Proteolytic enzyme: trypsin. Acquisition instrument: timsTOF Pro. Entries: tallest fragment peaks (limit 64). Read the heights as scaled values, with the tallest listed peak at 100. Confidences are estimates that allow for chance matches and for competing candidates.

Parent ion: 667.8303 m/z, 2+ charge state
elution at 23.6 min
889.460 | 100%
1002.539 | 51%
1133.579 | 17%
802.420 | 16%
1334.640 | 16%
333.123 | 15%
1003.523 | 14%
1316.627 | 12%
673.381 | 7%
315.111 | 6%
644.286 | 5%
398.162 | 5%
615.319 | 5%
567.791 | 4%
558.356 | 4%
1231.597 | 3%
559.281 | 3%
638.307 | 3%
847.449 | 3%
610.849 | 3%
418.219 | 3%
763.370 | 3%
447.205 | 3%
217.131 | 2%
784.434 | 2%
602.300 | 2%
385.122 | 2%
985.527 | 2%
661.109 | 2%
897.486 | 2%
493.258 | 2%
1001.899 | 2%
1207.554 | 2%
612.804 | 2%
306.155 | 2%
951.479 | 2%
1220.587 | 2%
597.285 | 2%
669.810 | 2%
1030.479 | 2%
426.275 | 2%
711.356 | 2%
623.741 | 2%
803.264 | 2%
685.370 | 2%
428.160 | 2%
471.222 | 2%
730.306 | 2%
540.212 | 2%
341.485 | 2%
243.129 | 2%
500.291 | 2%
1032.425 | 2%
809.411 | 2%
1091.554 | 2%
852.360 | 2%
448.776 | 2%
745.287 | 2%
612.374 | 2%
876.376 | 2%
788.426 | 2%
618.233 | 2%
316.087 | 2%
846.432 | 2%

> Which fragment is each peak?
558.356 (y5), 673.381 (y6 +D), 802.420 (y7 +E), 889.460 (y8 +S), 1002.539 (y9 +I), 1133.579 (y10 +M), 333.123 (b3 +NSM), 985.527 (y9-NH3), 493.258 (y9-NH3 2+), 602.300 (y11-NH3 2+), 315.111 (b3-H2O)

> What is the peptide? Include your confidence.
NSMISEDAQLVK
Confidence: high

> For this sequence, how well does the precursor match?
The calculated m/z comes out at 667.8347, for an error of -6.5 ppm.

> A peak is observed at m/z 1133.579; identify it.
At m/z 1133.579: y10, corresponding to the last 10 residues (MISEDAQLVK), charge 1+.